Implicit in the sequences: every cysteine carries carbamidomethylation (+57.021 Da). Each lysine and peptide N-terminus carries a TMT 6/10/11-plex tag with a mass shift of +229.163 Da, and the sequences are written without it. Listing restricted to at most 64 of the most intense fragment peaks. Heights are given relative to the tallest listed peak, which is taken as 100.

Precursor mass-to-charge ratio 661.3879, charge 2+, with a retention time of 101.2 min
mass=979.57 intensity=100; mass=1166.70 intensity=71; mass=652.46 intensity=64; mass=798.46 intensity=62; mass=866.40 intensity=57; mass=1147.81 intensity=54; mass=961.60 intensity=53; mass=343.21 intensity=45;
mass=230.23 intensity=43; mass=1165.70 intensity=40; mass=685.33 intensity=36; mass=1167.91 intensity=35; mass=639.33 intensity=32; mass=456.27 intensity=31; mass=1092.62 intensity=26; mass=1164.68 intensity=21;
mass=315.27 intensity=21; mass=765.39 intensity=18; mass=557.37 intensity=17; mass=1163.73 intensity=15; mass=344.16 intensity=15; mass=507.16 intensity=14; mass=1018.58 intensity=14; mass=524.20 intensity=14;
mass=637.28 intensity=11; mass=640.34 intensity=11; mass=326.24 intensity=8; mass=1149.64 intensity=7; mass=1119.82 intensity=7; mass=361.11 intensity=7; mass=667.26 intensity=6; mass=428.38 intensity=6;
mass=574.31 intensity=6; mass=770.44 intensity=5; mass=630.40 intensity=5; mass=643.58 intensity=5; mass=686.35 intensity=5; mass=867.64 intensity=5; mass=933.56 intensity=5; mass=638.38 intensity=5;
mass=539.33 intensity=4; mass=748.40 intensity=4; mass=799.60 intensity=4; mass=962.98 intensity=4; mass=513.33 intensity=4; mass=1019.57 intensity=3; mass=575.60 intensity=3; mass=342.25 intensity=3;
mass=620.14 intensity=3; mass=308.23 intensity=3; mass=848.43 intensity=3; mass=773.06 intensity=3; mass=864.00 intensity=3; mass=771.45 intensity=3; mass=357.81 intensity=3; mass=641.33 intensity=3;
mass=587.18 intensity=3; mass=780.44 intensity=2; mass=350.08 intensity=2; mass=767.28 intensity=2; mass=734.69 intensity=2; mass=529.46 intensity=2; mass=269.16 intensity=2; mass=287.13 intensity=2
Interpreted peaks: 361.11: y3; 524.20: y4; 637.28: y5; 765.39: y6; 866.40: y7; 979.57: y8; 343.21: b1; 456.27: b2; 557.37: b3; 685.33: b4; 798.46: b5; 961.60: b6; 1018.58: b7; 287.13: y2-NH3; 507.16: y4-NH3; 748.40: y6-NH3; 848.43: y7-H2O; 539.33: b3-H2O; 780.44: b5-H2O; 315.27: a1; 428.38: a2; 529.46: a3; 933.56: a6; 652.46: precursor-H2O++; 638.38: y5 iso1; 686.35: b4 iso1; 799.60: b5 iso1; 1019.57: b7 iso1
Sequence: LLTQLYGER (confident, 99%)
Calculated monoisotopic mass: 1320.7604 Da | Precursor error: +0.6 ppm | Matched intensity: 57% | Cleavages seen: 7 of 8 | From protein: Pyruvate:ferredoxin oxidoreductase (PAPYR_12211, A0ABQ8U3W5) | Organism: Paratrimastix pyriformis | Neutral mass: 1320.761 Da

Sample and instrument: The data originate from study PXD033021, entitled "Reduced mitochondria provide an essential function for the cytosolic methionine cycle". Sample organism: Paratrimastix pyriformis. Sample conditions: material: cells; tmt channels: differential centrifugation subcellular fractions (LOPIT). Proteins were digested with trypsin. Instrument and fragmentation method: Orbitrap Fusion, CID. The fragment scans are low resolution (about ±0.5 m/z).